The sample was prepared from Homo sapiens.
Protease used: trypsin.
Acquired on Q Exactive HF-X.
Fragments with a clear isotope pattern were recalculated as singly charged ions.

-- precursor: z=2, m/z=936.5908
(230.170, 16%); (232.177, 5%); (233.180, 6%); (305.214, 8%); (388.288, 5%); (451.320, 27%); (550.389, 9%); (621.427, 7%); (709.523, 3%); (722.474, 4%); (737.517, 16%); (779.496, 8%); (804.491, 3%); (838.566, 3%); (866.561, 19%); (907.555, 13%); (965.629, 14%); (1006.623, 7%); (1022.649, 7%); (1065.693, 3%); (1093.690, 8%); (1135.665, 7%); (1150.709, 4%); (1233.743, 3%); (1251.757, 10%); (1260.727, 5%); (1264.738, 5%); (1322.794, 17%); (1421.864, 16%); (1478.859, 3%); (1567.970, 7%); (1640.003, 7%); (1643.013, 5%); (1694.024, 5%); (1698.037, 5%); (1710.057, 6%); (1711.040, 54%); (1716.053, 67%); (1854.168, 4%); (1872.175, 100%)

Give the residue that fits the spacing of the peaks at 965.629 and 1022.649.
Measured gap 57.020 versus residue mass 57.021: a match to glycine (G).

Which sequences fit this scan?
* (+304.21)-K(+304.21)EVGAGTAVK(+304.21) (very strong)

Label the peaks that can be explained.
| m/z | ion |
|---|---|
| 305.21 | whole tag |
| 451.32 | y1 |
| 550.39 | y2 |
| 621.43 | y3 |
| 709.52 | a1 |
| 722.47 | y4 |
| 737.52 | b1 |
| 779.50 | y5 |
| 838.57 | a2 |
| 866.56 | b2 |
| 907.56 | y7 |
| 965.63 | b3 |
| 1006.62 | y8 |
| 1022.65 | b4 |
| 1065.69 | a5 |
| 1093.69 | b5 |
| 1135.67 | y9 |
| 1150.71 | b6 |
| 1233.74 | b7-18 |
| 1251.76 | b7 |
| 1322.79 | b8 |
| 1421.86 | b9 |
| 1872.18 | p |

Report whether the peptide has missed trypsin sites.
Missed cleavages: 1; C-terminal to K1.

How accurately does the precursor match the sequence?
We calculate m/z 936.5904, so the error is +0.5 ppm.

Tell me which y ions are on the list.
y1, y2, y3, y4, y5, y7, y8 and y9.

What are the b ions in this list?
b1, b2, b3, b4, b5, b6, b7, b8 and b9.